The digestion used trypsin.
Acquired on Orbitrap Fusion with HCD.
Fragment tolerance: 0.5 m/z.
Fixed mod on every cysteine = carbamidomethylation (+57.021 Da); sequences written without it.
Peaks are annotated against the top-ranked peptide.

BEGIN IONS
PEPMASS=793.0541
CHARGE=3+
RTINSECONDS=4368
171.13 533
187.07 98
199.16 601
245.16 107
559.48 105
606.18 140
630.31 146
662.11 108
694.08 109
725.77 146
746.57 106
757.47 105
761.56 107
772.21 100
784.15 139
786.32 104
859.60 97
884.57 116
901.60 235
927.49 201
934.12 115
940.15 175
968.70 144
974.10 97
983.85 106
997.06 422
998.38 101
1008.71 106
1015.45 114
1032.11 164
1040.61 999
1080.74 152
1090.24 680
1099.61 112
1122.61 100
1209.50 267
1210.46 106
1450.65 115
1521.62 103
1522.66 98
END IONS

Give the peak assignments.
1122.61 -> y9, 1209.50 -> y10, 662.11 -> y11++, 1450.65 -> y12, 725.77 -> y12++, 1521.62 -> y13, 761.56 -> y13++, 940.15 -> y16++, 968.70 -> y17++, 997.06 -> y18++, 1040.61 -> y19++, 694.08 -> y19+++, 1090.24 -> y20++, 199.16 -> b2, 927.49 -> b10, 171.13 -> a2, 1210.46 -> y10 isotope, 1522.66 -> y13 isotope

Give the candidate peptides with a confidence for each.
VVVSGGDELAQLSSTFNHMTER (confidence 0.99)

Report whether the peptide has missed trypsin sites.
Missed cleavages: none.

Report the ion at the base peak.
That's y19++ at m/z 1040.61, in other words the last 19 residues (SGGDELAQLSSTFNHMTER), charge 2+.

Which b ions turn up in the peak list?
b2 and b10.

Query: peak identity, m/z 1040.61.
At m/z 1040.61 the ion is y19++, which denotes the last 19 residues (SGGDELAQLSSTFNHMTER), charge 2+.